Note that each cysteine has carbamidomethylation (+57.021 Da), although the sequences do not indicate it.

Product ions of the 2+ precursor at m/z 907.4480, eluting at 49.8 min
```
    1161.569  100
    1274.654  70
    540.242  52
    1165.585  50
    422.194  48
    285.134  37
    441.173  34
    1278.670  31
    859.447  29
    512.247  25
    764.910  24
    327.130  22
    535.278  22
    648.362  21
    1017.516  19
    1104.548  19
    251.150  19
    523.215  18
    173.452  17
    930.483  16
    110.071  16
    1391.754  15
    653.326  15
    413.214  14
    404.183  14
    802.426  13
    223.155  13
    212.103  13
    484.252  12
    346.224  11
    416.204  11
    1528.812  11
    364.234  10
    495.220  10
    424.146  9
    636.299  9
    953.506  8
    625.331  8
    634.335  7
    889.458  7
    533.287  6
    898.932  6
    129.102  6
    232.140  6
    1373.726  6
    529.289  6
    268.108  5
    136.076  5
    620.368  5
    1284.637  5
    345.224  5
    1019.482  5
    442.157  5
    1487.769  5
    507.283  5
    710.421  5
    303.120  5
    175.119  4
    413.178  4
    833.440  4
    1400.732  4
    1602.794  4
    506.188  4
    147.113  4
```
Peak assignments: {"175.12": "y1", "212.10": "b2", "232.14": "y2", "327.13": "b3", "345.22": "y3", "413.18": "a4", "424.15": "b4-NH3", "441.17": "b4", "512.25": "a5", "523.22": "b5-NH3", "533.29": "y5", "540.24": "b5", "625.33": "a6", "634.34": "y6", "636.30": "b6-NH3", "653.33": "b6", "802.43": "y8", "859.45": "y9", "898.93": "precursor-NH3²⁺", "930.48": "y10", "1017.52": "y11", "1104.55": "y12", "1161.57": "y13", "1274.65": "y14", "1373.73": "y15", "1487.77": "y16", "1602.79": "y17"}
Top hit: PNDNVIGSSAGPATGMLGR
Certainty: high
Formula: C74H124N24O27S; Mass error: +1.4 ppm; Matched intensity: 52%; Bond coverage: 15 of 18; Source protein: DUF3373 domain-containing protein (SMUL_3260, A0AA86ARK4); Taxon: Sulfurospirillum multivorans; Peptide ends: one end was not made by the enzyme; Order taken from the database: P1-N2, P12-A13, G15-M16

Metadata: Organisms in this study: Sulfurospirillum multivorans and Sulfurospirillum cavolei NBRC 109482. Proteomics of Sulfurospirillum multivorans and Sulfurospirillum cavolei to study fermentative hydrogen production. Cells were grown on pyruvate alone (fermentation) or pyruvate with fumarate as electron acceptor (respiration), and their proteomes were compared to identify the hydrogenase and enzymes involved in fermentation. Conditions of this sample: material: cells; extract: crude extract, short SDS gel cleanup. The peptides result from digestion with trypsin. Tandem mass spectra were obtained on Orbitrap Fusion by means of HCD fragmentation.